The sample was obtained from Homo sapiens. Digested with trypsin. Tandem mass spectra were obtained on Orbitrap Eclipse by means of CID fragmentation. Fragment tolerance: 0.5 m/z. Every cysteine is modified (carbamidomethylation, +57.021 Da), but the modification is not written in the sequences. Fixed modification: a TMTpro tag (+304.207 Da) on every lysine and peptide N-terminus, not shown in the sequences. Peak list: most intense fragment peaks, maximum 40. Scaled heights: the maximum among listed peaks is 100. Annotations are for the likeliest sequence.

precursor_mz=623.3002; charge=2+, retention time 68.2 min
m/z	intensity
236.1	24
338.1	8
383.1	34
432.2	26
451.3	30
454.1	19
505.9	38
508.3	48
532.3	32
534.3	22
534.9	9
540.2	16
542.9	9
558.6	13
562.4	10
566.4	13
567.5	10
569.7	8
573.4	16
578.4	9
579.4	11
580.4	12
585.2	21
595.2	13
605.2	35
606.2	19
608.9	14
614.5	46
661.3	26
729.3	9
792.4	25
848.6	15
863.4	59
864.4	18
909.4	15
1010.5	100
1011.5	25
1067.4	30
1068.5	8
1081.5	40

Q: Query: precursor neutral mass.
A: The expression (m/z − 1.00728) × 2 evaluates to 1244.586 Da.

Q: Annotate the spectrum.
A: 236.1 (y2 +GC) | 383.1 (y3 +F) | 454.1 (y4 +A) | 585.2 (y5 +M) | 562.4 (b3 +DAA) | 661.3 (b4 +V) | 792.4 (b5 +M) | 863.4 (b6 +A) | 1010.5 (b7 +F) | 1067.4 (b8 +G) | 534.3 (a3) | 614.5 (precursor-H2O 2+) | 864.4 (b6 isotope) | 1011.5 (b7 isotope) | 1068.5 (b8 isotope)

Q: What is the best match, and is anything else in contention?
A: DAAVMAFGC [99%]

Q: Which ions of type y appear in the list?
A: y2, y3, y4 and y5.